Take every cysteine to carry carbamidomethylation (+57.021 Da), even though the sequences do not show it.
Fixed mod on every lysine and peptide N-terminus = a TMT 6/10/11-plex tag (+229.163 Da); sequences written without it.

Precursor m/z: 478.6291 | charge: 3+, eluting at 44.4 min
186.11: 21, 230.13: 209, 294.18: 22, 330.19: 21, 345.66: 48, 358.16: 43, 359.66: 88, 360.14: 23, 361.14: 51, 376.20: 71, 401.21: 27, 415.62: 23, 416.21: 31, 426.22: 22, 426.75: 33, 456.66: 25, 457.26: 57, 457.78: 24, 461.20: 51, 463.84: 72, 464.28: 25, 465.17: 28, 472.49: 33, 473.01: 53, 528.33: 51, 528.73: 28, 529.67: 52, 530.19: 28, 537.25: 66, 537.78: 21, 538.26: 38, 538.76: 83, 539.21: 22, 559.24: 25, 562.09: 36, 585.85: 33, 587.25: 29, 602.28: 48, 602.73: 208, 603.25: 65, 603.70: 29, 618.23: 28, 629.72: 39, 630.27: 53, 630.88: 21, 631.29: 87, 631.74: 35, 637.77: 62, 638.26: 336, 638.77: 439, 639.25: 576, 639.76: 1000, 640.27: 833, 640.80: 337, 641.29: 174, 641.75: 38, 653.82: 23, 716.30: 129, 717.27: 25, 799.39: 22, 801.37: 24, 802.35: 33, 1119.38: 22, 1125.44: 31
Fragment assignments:
- 359.66: b2++
- 603.25: y5
- 716.30: y6
- 717.27: y6 isotope
Candidate: KMIMPISR [good, 90%]
Calculated mass: 1432.8664 Da | Mass error: -0.6 ppm | Explained intensity: 5% | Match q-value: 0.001 | Protein: Ovochymase 1 (OVCH1, G3MX30) | Protein's organism: Bos taurus | Neutral mass: 1432.865 Da | Order not fixed by the main ion series: K1-M2, M4-R8

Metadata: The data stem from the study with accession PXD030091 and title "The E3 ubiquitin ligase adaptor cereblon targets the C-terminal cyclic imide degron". Organisms in this study: Homo sapiens and Bos taurus. The proteins had been digested by trypsin. Instrument: Orbitrap Fusion Lumos; fragmentation: CID. Fragment m/z values are accurate only to about 0.5.